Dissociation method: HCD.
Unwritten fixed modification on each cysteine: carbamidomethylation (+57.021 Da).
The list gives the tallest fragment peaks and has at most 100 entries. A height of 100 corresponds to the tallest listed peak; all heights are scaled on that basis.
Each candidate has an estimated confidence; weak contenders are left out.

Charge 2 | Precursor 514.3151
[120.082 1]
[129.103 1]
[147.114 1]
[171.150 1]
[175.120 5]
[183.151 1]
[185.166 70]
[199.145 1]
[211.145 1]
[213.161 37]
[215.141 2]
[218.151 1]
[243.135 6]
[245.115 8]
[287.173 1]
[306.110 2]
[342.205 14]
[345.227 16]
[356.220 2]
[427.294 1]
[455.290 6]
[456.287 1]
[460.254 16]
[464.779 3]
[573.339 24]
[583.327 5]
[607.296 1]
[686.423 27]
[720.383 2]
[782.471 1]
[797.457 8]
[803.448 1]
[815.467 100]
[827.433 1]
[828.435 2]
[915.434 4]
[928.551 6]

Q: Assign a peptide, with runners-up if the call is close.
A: VIELLDGIR (prob. 99%)

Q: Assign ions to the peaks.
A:
y(1) 175.120
a(2) 185.166
b(2) 213.161
int IE-CO 215.141
int IE 243.135
y(5)++ 287.173
b(3) 342.205
y(3) 345.227
int IEL 356.220
a(4) 427.294
b(4) 455.290
y(4) 460.254
y(8)++ 464.779
y(5) 573.339
y(6) 686.423
y(7)-H2O 797.457
y(7) 815.467
y(8) 928.551

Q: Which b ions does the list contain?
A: b2, b3 and b4.

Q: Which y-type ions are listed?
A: y1, y3, y4, y5, y6, y7 and y8.